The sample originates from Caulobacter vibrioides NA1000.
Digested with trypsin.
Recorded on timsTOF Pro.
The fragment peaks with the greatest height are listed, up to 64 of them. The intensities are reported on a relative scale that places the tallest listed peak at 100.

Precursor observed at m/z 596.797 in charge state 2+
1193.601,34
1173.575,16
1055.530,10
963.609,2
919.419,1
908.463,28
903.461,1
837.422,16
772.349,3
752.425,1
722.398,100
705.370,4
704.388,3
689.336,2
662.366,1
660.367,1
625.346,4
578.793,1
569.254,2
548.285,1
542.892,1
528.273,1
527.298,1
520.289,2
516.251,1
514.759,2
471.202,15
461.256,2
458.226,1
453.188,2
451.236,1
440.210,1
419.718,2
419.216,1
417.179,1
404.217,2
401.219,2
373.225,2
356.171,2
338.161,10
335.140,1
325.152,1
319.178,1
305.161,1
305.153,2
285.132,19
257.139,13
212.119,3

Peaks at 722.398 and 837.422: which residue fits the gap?
Peak-to-peak difference 115.024; matches aspartate (D), residue mass 115.027.

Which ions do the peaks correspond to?
| m/z | ion |
|---|---|
| 257.139 | a2 |
| 285.132 | b2 |
| 305.161 | y2-NH3 |
| 338.161 | b3-H2O |
| 356.171 | b3 |
| 401.219 | PFGV internal |
| 417.179 | DPFG internal |
| 419.216 | y7++ |
| 451.236 | FGVF internal |
| 453.188 | b4-H2O |
| 461.256 | y4-NH3 |
| 471.202 | b4 |
| 528.273 | y9++ |
| 548.285 | PFGVF internal |
| 625.346 | y5 |
| 705.370 | y6-NH3 |
| 722.398 | y6 |
| 772.349 | b7 |
| 837.422 | y7 |
| 908.463 | y8 |
| 1055.530 | y9 |

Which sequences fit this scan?
HFADPFGVFR
ID confidence: very strong, 99%

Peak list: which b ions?
b2, b3, b4 and b7.

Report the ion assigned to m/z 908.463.
The signal at m/z 908.463 corresponds to y8, namely the last 8 residues (ADPFGVFR), charge 1+.

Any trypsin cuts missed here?
Zero missed sites.

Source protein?
DnaJ domain protein (CCNA_03105, A0A0H3CDY5), residues 126 to 135.